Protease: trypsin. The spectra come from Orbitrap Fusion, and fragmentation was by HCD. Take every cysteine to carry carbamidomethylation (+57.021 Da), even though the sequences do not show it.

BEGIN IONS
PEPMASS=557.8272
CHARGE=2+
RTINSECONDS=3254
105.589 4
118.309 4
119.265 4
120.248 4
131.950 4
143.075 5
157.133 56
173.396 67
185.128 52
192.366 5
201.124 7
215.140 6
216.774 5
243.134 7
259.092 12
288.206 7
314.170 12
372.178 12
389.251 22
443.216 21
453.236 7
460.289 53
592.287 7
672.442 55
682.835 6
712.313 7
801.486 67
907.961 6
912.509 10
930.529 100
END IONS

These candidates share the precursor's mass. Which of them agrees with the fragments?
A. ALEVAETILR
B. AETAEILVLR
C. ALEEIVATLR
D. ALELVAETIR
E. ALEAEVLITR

Answer: C (ALEEIVATLR). Tally of matched b and y ions: 5 for A, 1 for B, 9 for C, 6 for D and 5 for E.

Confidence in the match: 0.99
Ion assignments: {"y2": 288.21, "y3": 389.25, "y4": 460.29, "y6": 672.44, "y7": 801.49, "y8": 930.53, "b2": 185.13, "b3": 314.17, "b4": 443.22, "y8-H2O": 912.51, "a2": 157.13, "int(TL)": 215.14, "int(LE)": 243.13, "int(EE)": 259.09, "int(LEE)": 372.18}